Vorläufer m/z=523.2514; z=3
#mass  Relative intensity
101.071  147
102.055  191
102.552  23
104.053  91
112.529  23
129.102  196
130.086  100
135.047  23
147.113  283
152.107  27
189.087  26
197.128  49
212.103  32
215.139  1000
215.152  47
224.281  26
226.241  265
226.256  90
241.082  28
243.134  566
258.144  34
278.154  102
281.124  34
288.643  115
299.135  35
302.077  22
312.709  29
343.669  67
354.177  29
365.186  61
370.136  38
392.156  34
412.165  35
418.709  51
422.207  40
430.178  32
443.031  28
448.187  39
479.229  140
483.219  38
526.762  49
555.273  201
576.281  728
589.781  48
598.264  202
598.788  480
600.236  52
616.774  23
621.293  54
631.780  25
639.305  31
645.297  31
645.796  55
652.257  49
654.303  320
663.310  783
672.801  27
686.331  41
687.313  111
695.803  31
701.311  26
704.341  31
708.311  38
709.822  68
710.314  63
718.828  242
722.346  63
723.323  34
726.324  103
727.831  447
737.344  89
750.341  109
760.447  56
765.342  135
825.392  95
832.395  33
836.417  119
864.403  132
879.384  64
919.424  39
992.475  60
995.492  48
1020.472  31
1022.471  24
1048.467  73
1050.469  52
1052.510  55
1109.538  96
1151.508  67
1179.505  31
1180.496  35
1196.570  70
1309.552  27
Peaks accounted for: nothing assigned
Possible peptides: no peptide assigned
Measured neutral mass: 1566.732 Da

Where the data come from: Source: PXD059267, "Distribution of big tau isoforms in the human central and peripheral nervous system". Organism(s): Homo sapiens. The sample: material: spinal cord. The digestion used trypsin. The measurements used Orbitrap Exploris 480 as the mass spectrometer and HCD for fragmentation.